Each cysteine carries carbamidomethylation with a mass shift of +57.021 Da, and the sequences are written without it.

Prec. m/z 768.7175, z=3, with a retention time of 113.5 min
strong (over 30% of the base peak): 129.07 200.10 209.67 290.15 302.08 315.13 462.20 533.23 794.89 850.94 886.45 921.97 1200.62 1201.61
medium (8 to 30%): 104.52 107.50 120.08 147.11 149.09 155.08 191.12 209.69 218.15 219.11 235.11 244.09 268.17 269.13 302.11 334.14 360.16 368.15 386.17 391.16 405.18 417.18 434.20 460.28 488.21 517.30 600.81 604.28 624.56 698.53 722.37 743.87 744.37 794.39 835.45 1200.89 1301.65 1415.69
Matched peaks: y1 +K at 147.11, y2 +A at 218.15, y4 +EL at 460.28, y6 +FD at 722.37, y7 +I at 835.45, y10 +PHM at 1200.62, y10++ at 600.81, y11 +T at 1301.65, y12 +N at 1415.69, y13++ +A at 743.87, y14++ +T at 794.39, y15++ +L at 850.94, y16++ +A at 886.45, y17++ +A at 921.97, b2 +AG at 129.07, b3 +A at 200.10, b4 +D at 315.13, b5 +F at 462.20, b6 +A at 533.23, b7 +A at 604.28, a5 at 434.20, int. FA-CO at 191.12, int. FA at 219.11, int. GAD at 244.09, int. FAA at 290.15, int. ADF at 334.14, int. GADF at 391.16, imm(F) at 120.08, y13++ isotope at 744.37, y14++ isotope at 794.89
Putative peptide: AGADFAALTANTPHMIFDELAK
How sure: 99%
Modifications: none; Intensity explained: 70%; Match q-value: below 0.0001; Protein's organism: Liquorilactobacillus hordei

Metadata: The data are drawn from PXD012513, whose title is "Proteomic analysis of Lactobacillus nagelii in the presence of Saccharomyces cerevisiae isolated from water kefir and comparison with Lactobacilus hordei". The sample was digested using trypsin. Peptides were fragmented with HCD and the spectra were recorded on Q Exactive HF.